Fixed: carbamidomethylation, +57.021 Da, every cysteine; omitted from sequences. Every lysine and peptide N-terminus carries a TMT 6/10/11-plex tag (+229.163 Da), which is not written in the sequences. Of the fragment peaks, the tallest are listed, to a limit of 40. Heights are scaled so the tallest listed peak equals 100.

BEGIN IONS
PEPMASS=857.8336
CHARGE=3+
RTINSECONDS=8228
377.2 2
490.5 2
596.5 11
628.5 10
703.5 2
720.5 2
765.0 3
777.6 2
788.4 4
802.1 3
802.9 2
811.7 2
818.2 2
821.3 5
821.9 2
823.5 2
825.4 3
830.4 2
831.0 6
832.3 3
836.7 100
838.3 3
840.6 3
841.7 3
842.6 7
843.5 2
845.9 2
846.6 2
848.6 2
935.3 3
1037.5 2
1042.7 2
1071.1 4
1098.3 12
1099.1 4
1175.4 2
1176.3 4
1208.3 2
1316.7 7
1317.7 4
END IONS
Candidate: M[Oxidation]PVIKPDIANWELS[Formyl]VK - tentative, 40%
Measured neutral mass: 2570.479 Da
Peak labels:
- y15++, 1098.3
- b7++, 628.5
- y9, 1316.7
- y9 iso1, 1317.7
- y11++, 765.0
- y5, 832.3
- y4, 703.5
- b10++, 777.6
- b1, 377.2

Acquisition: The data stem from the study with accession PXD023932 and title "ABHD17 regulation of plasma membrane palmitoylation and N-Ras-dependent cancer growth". Taxonomy: Homo sapiens. Proteins were cut into peptides with trypsin. Fragmentation was done with CID. Low-resolution MS/MS; allow 0.5 m/z on fragment masses.